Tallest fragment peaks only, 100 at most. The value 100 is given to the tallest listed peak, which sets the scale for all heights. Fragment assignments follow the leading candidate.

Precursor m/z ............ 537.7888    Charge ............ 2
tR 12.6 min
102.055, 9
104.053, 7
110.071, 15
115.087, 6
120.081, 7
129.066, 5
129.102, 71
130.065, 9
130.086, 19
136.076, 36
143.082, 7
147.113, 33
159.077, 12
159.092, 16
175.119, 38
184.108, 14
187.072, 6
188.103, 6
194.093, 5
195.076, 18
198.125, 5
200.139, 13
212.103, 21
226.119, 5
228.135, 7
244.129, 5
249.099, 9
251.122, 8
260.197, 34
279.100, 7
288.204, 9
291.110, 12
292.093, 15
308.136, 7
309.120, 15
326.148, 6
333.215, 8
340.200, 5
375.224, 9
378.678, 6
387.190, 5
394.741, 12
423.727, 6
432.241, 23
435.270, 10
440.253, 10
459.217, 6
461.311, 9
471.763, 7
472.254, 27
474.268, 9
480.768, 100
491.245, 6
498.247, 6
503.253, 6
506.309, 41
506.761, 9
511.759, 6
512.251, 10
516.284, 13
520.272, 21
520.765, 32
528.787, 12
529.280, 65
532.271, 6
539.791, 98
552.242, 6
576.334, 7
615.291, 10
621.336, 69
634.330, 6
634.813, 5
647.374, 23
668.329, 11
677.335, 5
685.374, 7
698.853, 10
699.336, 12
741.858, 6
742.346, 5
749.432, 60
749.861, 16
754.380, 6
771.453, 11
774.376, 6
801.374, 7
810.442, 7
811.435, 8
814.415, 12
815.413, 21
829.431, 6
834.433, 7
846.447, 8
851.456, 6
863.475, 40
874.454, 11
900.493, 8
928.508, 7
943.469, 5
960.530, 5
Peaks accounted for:
175.119: y(1) +R
288.204: y(2) +I
435.270: y(3) +F
506.309: y(4) +A
621.336: y(5) +D
749.432: y(6) +K
375.224: y(6)(2+)
863.475: y(7) +N
432.241: y(7)(2+)
960.530: y(8) +P
480.768: y(8)(2+)
212.103: b(2) +NP
326.148: b(3) +N
846.447: y(7)-NH3
423.727: y(7)-NH3(2+)
471.763: y(8)-H2O(2+)
472.254: y(8)-NH3(2+)
194.093: b(2)-H2O
195.076: b(2)-NH3
308.136: b(3)-H2O
309.120: b(3)-NH3
552.242: b(5)-NH3
184.108: a(2)
528.787: p-H2O(2+)
529.280: p-NH3(2+)
159.077: int(DA-CO)
187.072: int(DA)
244.129: int(KD)
340.200: int(PNK)
120.081: immonium F
Candidate sequences:
- NPNKDAFIR 99%
Modifications: none; Formula: C47H75N15O14; Theoretical neutral mass: 1073.5618 Da; Precursor mass error: +1.2 ppm; Matched intensity: 43%; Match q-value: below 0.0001; Organism: Akkermansia muciniphila; Measured neutral mass: 1073.563 Da; Order not fixed by the main ion series: none

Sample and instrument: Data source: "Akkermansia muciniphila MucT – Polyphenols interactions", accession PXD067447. Derived from Akkermansia muciniphila ATCC BAA-835. Experimental condition: strain: MucT (ATCC BAA-835); material: cells; medium: basal medium; treatment: vehicle control; time: 21 h. Cleaved with trypsin. Acquisition details: instrument Orbitrap Exploris 480, fragmentation HCD.